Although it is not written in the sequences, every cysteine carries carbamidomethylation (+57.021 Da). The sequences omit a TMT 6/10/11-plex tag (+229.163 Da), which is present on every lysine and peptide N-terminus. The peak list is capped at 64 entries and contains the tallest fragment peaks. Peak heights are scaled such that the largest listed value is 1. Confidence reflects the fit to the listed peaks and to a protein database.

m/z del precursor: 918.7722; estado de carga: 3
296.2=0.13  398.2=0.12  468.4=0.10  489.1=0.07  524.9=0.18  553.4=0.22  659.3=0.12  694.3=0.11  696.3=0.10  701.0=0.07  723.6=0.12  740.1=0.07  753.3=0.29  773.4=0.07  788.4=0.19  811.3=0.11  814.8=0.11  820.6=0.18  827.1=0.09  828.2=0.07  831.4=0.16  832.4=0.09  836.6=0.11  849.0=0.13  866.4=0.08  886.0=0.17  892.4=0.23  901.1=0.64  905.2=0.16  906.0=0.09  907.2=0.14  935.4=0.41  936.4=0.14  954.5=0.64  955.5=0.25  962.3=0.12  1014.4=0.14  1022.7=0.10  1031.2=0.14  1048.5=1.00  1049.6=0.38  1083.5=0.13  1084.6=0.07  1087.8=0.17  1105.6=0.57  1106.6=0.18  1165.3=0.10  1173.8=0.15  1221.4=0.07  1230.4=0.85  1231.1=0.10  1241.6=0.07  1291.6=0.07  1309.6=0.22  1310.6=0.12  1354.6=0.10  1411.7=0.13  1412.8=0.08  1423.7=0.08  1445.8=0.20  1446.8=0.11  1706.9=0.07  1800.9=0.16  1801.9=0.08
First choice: NSSAQAFLGPENPEEPYLDGINY
Confidence: 0.90
Modified residues: only the fixed ones
Formula: C120[13C]4H181N28[15N]O42
Calculated mass: 2753.3023 Da
Precursor mass error: -2.7 ppm
Cleavages seen: 12 of 22
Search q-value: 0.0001
From protein: Structural maintenance of chromosomes protein 1A (Smc1a, Q9Z1M9)
Location: 1091-1113
Organism: Rattus norvegicus
Measured neutral mass: 2753.295 Da
Residues whose order the peaks leave open: N1-A6, P10-E11, P13-E14, P16-Y17, D19-G20, N22-Y23
Peak labels:
y2: 296.2
y6: 694.3
y8: 954.5
y9: 1083.5
y11: 1309.6
y12: 1423.7
y15: 1706.9
b6: 788.4
b7: 935.4
b7^2: 468.4
b8: 1048.5
b8^2: 524.9
b9: 1105.6
b9^2: 553.4
b12: 1445.8
b12^2: 723.6
b14^2: 836.6
b15: 1800.9
b15^2: 901.1
b17^2: 1031.2
b18^2: 1087.8
b20^2: 1173.8
b21^2: 1230.4
y11-18: 1291.6
b21-18^2: 1221.4
y8 iso1: 955.5
b8 iso1: 1049.6
y9 iso1: 1084.6
b9 iso1: 1106.6
y11 iso1: 1310.6
b12 iso1: 1446.8
b15 iso1: 1801.9

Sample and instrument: Source organism: Rattus norvegicus. Liver homogenised, or plasma depleted of six abundant proteins; SDS denaturation, TCEP/iodoacetamide, acetone precipitation, trypsin/LysC digest, TMT labelling, high-pH reversed-phase fractionation into 8 fractions; nanoLC C18 75 cm, Orbitrap Fusion Lumos SPS-MS3. Experimental condition: strain: Han Wistar (RjHan:WI); time: 12 weeks on diet; diet: CDAA and CSAA animals mixed in one TMT plex. The enzyme used for digestion was trypsin. Spectra were acquired by CID fragmentation; the instrument was Orbitrap Fusion Lumos. Fragment m/z values are accurate only to about 0.5.